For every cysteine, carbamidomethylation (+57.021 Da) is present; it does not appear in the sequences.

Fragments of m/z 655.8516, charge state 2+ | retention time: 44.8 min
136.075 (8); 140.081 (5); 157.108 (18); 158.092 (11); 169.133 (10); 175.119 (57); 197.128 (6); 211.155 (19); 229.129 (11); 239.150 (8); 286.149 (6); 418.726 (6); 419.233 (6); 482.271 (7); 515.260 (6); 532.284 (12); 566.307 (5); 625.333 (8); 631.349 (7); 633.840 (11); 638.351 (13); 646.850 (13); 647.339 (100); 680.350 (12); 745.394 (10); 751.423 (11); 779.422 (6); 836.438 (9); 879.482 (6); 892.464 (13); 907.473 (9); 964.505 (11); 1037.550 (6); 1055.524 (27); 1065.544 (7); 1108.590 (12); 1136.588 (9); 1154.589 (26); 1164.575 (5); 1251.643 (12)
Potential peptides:
- RVYFNVGAGTAR - 99%
Molecular formula: C58H91N19O16
Monoisotopic mass: 1309.6891 Da
Precursor mass error: -0.4 ppm
Share of listed intensity explained: 81%
Organism: Cupriavidus metallidurans
Neutral mass: 1309.689 Da
Fragment annotation: p-NH3++ (647.339), y1 (175.119), y10 (1055.524), y11 (1154.589), y1-H2O (157.108), p-H2O++ (646.850), y9 (892.464), a11 (1108.590), y6 (532.284), b5 (680.350), y1-NH3 (158.092), a6 (751.423), y2-NH3 (229.129), b9 (964.505), y8 (745.394), b11 (1136.588), b8 (907.473), b7 (836.438), b2-NH3 (239.150), Y immonium (136.075), y7 (631.349), b10 (1065.544), b6 (779.422), a8 (879.482), a10 (1037.550), b3 (419.233), y6-NH3 (515.260), b7++ (418.726), b4 (566.307)

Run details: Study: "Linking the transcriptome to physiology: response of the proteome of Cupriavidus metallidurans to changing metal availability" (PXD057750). Species: Cupriavidus metallidurans CH34. Conditions of this sample: medium: Tris-buffered mineral salt medium with sodium gluconate. Peptides were generated by digestion with trypsin. Precursors were fragmented using HCD; instrument: Orbitrap Exploris 480.